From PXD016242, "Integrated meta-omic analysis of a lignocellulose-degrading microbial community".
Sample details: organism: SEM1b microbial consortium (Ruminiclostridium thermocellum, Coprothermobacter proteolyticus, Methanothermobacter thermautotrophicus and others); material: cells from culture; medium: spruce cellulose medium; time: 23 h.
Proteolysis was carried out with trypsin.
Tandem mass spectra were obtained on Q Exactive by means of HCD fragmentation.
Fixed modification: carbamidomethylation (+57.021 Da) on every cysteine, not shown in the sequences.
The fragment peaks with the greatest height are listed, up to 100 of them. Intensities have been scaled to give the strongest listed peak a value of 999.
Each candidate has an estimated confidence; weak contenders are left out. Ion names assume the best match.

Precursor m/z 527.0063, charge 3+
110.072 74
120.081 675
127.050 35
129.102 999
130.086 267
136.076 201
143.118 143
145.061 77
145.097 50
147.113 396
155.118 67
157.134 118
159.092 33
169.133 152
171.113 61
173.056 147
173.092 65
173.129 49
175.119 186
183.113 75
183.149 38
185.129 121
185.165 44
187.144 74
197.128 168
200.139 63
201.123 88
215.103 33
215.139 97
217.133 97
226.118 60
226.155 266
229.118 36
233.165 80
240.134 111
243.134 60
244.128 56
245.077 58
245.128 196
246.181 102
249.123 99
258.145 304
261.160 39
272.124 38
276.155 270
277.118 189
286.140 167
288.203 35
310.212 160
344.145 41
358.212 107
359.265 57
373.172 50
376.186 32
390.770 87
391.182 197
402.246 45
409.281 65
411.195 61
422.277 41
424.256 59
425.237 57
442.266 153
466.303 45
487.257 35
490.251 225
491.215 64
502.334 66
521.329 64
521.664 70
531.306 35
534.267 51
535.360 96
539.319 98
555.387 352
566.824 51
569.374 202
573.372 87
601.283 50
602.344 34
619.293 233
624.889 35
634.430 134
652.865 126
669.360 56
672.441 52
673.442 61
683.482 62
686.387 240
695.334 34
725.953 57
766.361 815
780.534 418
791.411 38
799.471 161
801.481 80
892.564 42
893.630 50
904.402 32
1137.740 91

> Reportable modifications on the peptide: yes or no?
No, nothing to report.

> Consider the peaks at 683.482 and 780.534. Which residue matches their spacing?
Peak-to-peak difference 97.052; matches proline (P), residue mass 97.053.

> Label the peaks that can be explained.
y1 +K 147.113, y2 +V 246.181, y3 +L 359.265, y5 +PV 555.387, y6 +K 683.482, y7 +P 780.534, y7 2+ 390.770, y10 +PFL 1137.740, y10 2+ 569.374, y13 2+ +ALE 725.953, b2 +KA 200.139, b4 +LE 442.266, b5 +P 539.319, b6 +F 686.387, b7 +L 799.471, y1-H2O 129.102, y1-NH3 130.086, y11-H2O 2+ 624.889, b2-NH3 183.113, b4-H2O 424.256, b4-NH3 425.237, b5-H2O 2+ 261.160, b6-NH3 669.360, precursor-NH3 3+ 521.329, int. PVL 310.212, int. PFL 358.212, int. PVLV 409.281, int. PKPV 422.277, int. LEPF 487.257, int. PKPVL 535.360, int. PKPVLV 634.430, imm. F 120.081, precursor-NH3 3+ iso1 521.664

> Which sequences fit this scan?
KALEPFLPKPVLVK, 0.99

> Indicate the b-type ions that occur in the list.
b2, b4, b5, b6 and b7.

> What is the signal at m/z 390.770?
The ion y7 2+ accounts for m/z 390.770: the last 7 residues (PKPVLVK), charge 2+.

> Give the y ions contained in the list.
y1, y2, y3, y5, y6, y7, y10 and y13.